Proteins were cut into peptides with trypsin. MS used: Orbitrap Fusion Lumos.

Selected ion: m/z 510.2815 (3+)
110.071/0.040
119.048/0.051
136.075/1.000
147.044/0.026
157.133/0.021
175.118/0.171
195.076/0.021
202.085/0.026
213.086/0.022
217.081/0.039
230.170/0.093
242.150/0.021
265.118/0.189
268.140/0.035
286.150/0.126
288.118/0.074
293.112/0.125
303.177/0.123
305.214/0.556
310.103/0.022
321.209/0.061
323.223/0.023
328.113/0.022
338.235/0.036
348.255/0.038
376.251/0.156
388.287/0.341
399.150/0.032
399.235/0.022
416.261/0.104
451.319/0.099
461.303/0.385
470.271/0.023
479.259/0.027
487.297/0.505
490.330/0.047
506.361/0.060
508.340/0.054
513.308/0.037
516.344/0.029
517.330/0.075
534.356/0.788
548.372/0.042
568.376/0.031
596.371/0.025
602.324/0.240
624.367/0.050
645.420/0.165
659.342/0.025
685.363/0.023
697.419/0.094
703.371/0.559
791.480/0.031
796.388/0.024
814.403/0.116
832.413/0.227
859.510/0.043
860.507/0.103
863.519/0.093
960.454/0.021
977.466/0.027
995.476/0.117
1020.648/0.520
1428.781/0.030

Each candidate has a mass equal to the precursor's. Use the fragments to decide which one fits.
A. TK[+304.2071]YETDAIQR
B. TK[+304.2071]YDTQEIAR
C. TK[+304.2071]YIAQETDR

Candidate A.

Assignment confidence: secure, 99%
Interpreted peaks:
175.12	y1 +R
303.18	y2 +Q
416.26	y3 +I
487.30	y4 +A
602.32	y5 +D
703.37	y6 +T
832.41	y7 +E
995.48	y8 +Y
534.36	b2 +TK[+304.2071]
697.42	b3 +Y
286.15	y2-NH3
399.24	y3-NH3
470.27	y4-NH3
685.36	y6-H2O
814.40	y7-H2O
977.47	y8-H2O
516.34	b2-H2O
517.33	b2-NH3
506.36	a2
217.08	internal-TD
242.15	internal-IQ
265.12	internal-YE-CO
288.12	internal-TDA
293.11	internal-YE
568.38	internal-K[+304.2071]Y-CO
596.37	internal-K[+304.2071]Y
136.08	imm(Y)
305.21	cleaved tag